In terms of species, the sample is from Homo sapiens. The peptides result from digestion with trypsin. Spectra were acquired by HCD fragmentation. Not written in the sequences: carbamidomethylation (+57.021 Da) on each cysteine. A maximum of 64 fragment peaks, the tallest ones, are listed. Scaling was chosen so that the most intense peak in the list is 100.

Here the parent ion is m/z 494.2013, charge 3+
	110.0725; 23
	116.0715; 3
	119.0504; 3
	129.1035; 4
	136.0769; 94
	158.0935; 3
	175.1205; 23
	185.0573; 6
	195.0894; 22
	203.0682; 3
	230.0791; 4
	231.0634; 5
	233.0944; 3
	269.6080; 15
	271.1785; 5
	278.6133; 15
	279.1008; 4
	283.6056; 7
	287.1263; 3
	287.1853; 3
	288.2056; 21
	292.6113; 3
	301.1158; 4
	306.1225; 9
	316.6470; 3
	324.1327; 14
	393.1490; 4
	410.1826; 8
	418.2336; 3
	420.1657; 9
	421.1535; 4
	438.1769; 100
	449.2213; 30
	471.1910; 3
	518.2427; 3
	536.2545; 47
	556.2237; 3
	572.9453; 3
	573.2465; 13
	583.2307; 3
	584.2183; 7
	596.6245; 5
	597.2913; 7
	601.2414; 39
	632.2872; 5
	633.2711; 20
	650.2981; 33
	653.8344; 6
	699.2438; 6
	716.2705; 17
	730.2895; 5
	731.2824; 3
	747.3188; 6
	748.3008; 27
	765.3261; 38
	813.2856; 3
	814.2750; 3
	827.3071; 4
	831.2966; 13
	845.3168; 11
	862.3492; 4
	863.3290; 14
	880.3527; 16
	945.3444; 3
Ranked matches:
* HGENYDDN(+0.98)SCLR 99%
Modified residues: deamidation on N8; Molecular formula: C58H85N19O25S; Monoisotopic mass: 1479.5685 Da; Taxon: Homo sapiens; Precursor neutral mass: 1479.582 Da; Residues whose order the peaks leave open: H1-G2, N8-C10
Fragment assignments:
438.18 b4
136.08 imm(Y)
601.24 b5
765.33 y6
650.30 y5
748.30 y6-NH3
175.12 y1
110.07 imm(H)
195.09 b2
288.21 y2
633.27 y5-NH3
716.27 b6
880.35 y7
863.33 y7-NH3
324.13 b3
573.25 a5
831.30 b7
420.17 b4-H2O
306.12 b3-H2O
410.18 a4
584.22 b5-NH3
185.06 N(+0.98)S-H2O internal
747.32 y6-H2O
699.24 b6-NH3
632.29 y5-H2O
231.06 DD internal
271.18 y2-NH3
279.10 YD internal
862.35 y7-H2O
301.12 GEN internal
421.15 b4-NH3
158.09 y1-NH3
203.07 N(+0.98)S internal
813.29 b7-H2O
583.23 b5-H2O
814.28 b7-NH3
518.24 y4-NH3
292.61 b5-NH3 2+
316.65 y5-H2O 2+